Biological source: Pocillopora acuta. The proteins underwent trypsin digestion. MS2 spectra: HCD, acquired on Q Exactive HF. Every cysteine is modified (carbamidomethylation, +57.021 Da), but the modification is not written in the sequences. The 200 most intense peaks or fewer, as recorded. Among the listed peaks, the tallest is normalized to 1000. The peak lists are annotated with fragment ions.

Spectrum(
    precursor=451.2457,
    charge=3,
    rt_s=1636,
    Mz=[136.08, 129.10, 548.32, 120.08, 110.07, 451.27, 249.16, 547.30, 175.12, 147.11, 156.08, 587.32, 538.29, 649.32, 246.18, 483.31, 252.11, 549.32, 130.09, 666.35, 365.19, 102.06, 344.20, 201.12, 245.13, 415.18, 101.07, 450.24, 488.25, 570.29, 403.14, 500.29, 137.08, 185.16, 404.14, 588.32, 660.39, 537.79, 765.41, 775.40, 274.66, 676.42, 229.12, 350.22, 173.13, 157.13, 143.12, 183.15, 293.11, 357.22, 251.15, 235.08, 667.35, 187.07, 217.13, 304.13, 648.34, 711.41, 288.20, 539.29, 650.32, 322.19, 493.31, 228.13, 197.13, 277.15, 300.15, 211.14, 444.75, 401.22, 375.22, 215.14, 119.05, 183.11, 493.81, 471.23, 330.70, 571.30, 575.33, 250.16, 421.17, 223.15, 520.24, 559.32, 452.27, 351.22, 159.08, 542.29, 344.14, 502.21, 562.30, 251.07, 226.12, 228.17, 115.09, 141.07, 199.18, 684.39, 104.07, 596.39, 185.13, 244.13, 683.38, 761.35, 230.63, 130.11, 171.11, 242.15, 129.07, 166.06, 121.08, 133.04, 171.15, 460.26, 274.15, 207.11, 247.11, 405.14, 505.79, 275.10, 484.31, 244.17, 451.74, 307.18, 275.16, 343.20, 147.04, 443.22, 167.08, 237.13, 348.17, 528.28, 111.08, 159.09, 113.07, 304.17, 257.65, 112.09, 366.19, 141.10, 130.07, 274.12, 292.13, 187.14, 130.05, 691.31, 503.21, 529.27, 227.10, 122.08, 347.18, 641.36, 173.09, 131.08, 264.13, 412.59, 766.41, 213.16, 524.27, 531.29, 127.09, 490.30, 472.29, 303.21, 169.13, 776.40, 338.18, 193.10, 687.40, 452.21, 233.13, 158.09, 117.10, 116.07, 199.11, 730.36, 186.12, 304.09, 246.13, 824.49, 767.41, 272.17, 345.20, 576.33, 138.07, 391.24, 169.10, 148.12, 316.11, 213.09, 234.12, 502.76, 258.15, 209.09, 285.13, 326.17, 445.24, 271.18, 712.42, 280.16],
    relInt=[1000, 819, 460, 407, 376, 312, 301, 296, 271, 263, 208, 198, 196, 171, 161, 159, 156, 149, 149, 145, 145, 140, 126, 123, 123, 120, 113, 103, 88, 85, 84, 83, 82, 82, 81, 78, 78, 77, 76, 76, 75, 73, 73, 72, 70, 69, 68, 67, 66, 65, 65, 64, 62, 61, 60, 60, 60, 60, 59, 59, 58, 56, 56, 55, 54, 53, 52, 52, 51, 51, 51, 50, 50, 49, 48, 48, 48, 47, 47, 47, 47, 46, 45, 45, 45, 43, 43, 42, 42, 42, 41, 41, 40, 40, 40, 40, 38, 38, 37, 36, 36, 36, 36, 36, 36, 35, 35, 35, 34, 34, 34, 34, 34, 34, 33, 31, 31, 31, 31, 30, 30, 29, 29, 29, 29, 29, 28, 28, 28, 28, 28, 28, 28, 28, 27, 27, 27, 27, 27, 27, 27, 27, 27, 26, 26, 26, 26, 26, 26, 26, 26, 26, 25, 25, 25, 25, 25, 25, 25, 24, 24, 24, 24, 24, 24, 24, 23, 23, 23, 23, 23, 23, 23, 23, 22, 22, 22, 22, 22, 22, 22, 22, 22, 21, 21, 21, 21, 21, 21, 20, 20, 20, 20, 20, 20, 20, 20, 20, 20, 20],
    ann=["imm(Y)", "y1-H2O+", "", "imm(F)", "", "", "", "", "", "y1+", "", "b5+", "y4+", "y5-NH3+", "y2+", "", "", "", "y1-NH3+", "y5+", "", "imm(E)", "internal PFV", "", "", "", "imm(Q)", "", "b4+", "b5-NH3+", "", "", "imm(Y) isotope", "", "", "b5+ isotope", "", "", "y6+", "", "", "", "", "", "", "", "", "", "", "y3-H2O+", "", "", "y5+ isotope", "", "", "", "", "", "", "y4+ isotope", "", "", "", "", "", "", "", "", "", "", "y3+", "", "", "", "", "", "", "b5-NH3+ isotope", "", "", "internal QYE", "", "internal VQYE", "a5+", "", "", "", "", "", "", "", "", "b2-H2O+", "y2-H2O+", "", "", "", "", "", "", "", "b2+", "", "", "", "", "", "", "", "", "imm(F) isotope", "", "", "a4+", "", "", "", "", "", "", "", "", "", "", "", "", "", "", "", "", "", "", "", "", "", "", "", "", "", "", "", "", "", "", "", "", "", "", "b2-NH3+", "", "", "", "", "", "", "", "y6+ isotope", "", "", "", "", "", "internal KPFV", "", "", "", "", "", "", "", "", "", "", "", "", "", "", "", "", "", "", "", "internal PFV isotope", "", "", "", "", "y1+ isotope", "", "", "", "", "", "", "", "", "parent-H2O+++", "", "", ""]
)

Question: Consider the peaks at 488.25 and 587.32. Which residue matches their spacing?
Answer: The residue matching the gap of 99.07 is valine (V), residue mass 99.07.

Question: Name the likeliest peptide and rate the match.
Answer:
- DKPFVVQYEVK | 99%

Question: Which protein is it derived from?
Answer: Calnexin (PMEA_00033131, A0AAU9W612, Pocillopora meandrina), residues 154 to 164.

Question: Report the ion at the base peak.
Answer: The signal at m/z 136.08 corresponds to imm(Y), namely the immonium ion of tyrosine.

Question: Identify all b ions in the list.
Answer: b2, b4 and b5.